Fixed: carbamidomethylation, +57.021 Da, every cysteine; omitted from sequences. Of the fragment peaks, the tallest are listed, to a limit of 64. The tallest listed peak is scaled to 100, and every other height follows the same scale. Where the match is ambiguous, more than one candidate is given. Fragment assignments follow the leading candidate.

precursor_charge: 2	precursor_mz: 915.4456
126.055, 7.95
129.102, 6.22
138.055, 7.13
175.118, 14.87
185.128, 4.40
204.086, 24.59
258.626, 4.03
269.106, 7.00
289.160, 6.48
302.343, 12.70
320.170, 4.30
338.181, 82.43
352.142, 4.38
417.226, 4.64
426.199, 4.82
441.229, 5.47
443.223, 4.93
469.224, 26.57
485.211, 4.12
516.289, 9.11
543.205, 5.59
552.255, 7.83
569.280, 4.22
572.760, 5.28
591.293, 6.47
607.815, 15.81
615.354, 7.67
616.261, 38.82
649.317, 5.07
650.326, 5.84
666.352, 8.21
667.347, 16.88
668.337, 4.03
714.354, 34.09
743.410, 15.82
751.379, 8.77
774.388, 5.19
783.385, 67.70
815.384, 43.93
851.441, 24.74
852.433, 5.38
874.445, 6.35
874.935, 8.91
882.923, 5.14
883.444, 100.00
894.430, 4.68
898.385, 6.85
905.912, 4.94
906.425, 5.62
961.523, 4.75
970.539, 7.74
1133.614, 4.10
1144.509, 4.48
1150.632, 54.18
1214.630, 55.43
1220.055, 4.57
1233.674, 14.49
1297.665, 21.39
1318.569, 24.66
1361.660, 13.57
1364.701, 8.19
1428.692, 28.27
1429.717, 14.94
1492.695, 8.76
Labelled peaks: 175.118 [y1] | 289.160 [y2] | 516.289 [y4] | 615.354 [y5] | 743.410 [y6] | 970.539 [y8] | 1214.630 [y10] | 607.815 [y10 2+] | 1361.660 [y11] | 1492.695 [y12] | 815.384 [y13 2+] | 338.181 [b3] | 469.224 [b4] | 616.261 [b5] | 1150.632 [y10-CH4SO] | 1297.665 [y11-CH4SO] | 783.385 [y13-CH4SO 2+] | 320.170 [b3-H2O] | 552.255 [b5-CH4SO] | 441.229 [a4] | 883.444 [precursor-CH4SO 2+] | 906.425 [precursor-H2O 2+]
Possible identities:
- TVHMM[+15.9949]PM[+15.9949]QVQVQVNR, probability 99%
Mass error: +1.1 ppm
Explained intensity: 62%
Cleavages seen: 10 of 14
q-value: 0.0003
From protein: Mucin-2 (MUC2, Q02817)
Organism: Homo sapiens
Precursor neutral mass: 1828.877 Da
Order not shown by the fragments: T1-V2, P6-M7, Q8-V9, Q12-V13

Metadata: The proteins underwent trypsin digestion.